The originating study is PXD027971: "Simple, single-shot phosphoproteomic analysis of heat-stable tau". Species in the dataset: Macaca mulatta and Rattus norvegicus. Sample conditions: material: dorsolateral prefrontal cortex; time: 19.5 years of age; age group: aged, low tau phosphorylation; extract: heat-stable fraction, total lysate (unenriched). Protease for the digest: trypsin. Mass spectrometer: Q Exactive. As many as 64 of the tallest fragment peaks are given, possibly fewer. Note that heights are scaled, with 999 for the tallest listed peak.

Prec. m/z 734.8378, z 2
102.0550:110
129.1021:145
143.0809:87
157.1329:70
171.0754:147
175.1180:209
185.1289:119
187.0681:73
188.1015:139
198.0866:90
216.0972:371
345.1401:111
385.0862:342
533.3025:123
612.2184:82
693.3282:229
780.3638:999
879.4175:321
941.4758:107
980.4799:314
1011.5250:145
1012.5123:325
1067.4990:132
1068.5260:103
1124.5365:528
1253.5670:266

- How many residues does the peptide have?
  It contains 14 residues.

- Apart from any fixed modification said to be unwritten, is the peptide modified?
  Yes. What should be reported: carbamidomethylation on C9.

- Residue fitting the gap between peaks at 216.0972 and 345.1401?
  The residue mass of glutamate (E) is 129.0426, which matches the gap of 129.0429.

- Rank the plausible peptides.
  NTEGSTVSC[+57.0215]TGSIR (confidence 99%)

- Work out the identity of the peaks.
  102.06: Imm-E, 175.12: y1, 188.10: a2, 198.09: b2-H2O, 216.10: b2, 345.14: b3, 533.30: y5, 693.33: y6, 780.36: y7, 980.48: y9, 1067.50: y10, 1124.54: y11, 1253.57: y12

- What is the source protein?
  Phospholipid phosphatase-related protein type 4 (EGK_01000, G7MI48, Macaca mulatta), residues 598 to 611; it is shared, with other genes numbering 2.

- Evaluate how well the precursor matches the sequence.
  Since the calculated m/z is 734.8385, the error works out to -0.9 ppm.

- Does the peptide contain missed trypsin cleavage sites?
  None present.

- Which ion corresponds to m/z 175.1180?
  The peak at m/z 175.1180 is y1: the last residue (R), charge 1+.